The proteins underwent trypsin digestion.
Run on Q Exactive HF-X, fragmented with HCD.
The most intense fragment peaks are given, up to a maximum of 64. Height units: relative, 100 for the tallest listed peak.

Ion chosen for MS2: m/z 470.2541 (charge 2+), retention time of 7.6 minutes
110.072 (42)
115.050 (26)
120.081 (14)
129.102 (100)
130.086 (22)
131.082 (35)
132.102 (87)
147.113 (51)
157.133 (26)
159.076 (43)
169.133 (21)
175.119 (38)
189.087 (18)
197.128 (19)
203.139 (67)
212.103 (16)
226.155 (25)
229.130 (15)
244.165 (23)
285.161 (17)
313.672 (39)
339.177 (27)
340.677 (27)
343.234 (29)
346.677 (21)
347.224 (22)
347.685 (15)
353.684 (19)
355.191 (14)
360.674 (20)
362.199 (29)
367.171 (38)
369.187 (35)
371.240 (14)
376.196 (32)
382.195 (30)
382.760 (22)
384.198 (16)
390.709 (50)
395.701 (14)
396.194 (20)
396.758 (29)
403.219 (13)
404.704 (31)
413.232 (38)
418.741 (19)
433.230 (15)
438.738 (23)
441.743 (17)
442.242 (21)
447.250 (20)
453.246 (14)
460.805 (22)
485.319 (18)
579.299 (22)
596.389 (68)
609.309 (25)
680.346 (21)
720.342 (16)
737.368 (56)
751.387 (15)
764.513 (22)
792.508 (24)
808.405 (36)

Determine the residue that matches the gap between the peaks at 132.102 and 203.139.
The interval measures 71.037 and matches alanine (A), residue mass 71.037.

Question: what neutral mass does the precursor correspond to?
M = (m/z − 1.00728) × 2 = 938.494 Da.

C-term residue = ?
Leucine or isoleucine (L/I)

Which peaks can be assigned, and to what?
132.102 [y1 +I]; 203.139 [y2 +A]; 159.076 [b2 +AS]; 367.171 [b4 +AH]; 609.309 [b5 +K(+114.04)]; 737.368 [b6 +Q]; 369.187 [b6^2+]; 808.405 [b7 +A]; 404.704 [b7^2+]; 212.103 [b3-H2O]; 720.342 [b6-NH3]; 360.674 [b6-NH3^2+]; 395.701 [b7-H2O^2+]; 396.194 [b7-NH3^2+]; 131.082 [a2]; 339.177 [a4]; 442.242 [internal-K(+114.04)QA]; 579.299 [internal-AHK(+114.04)Q]; 110.072 [immonium H]

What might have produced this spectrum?
ASAHK(+114.04)QAI [high]

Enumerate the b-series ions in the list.
b2, b4, b5, b6 and b7.

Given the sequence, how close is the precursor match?
The error is +0.3 ppm relative to the theoretical m/z of 470.2540.